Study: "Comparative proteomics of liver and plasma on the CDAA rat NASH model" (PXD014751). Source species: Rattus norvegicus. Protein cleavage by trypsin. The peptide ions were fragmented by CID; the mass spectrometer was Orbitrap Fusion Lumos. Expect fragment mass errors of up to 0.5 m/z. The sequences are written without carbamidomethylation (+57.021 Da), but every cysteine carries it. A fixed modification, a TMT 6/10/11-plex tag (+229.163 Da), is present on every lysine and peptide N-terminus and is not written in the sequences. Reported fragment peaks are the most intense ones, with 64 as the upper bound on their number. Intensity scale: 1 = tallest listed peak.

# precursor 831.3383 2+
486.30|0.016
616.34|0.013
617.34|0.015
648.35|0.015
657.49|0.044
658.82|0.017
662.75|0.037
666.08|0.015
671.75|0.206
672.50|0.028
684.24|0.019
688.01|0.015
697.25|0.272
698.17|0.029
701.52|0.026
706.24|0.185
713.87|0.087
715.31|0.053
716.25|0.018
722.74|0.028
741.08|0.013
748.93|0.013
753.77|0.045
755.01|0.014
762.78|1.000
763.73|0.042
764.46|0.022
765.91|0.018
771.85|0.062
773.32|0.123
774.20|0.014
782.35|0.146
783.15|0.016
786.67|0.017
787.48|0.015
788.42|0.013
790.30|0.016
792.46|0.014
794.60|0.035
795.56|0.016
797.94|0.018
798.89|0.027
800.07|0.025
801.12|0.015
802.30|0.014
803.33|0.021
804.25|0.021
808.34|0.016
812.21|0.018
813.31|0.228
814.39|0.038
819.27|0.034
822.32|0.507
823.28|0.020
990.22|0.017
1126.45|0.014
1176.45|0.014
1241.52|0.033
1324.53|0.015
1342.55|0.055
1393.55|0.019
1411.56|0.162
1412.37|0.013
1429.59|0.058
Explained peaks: 672.50: b(6); 1241.52: b(11); 1342.55: b(12); 1429.59: b(13); 1411.56: b(13)-H2O; 701.52: a(7); 782.35: parent-H3PO4++; 822.32: parent-H2O++; 1412.37: b(13)-H2O M+1
ID: AGGAGEGS[+79.9663]DDDTSLT, probability 85%
Molecular formula: C59[13C]4H102N16[15N]O33P
Theoretical neutral mass: 1660.6668 Da
Precursor error: -2.9 ppm
Matched intensity: 25%
Cleavages seen: 4 of 14
From protein: StAR-related lipid transfer domain containing 10 (Stard10, Q5BJN1)
Organism: Rattus norvegicus